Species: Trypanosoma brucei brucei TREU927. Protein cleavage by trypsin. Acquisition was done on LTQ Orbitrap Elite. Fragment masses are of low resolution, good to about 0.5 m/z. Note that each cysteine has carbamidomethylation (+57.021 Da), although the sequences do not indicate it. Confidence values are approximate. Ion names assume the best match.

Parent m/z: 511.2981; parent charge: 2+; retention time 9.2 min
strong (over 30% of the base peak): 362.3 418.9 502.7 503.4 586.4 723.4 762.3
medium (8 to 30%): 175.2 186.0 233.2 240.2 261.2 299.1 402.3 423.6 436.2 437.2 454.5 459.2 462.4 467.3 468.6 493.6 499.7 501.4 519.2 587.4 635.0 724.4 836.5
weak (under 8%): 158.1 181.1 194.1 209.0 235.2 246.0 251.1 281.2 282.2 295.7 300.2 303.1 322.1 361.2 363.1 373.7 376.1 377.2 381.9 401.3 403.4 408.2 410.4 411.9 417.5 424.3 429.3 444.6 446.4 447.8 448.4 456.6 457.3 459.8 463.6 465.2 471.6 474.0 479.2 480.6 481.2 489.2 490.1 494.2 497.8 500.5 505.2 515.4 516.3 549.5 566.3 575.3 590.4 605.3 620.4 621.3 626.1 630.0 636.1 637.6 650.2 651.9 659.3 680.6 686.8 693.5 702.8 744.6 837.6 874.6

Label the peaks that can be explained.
{"175.2": "y(1)", "303.1": "y(2)", "402.3": "y(3)", "515.4": "y(4)", "586.4": "y(5)", "723.4": "y(6)", "362.3": "y(6)^2", "836.5": "y(7)", "418.9": "y(7)^2", "454.5": "y(8)^2", "186.0": "b(2)", "299.1": "b(3)", "436.2": "b(4)", "620.4": "b(6)", "281.2": "b(3)-18", "502.7": "precursor-18^2", "403.4": "y(3) isotope", "587.4": "y(5) isotope", "621.3": "b(6) isotope", "724.4": "y(6) isotope", "837.6": "y(7) isotope"}

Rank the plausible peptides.
1) NAIHALVQR (confidence 99%)

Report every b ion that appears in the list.
b2, b3, b4 and b6.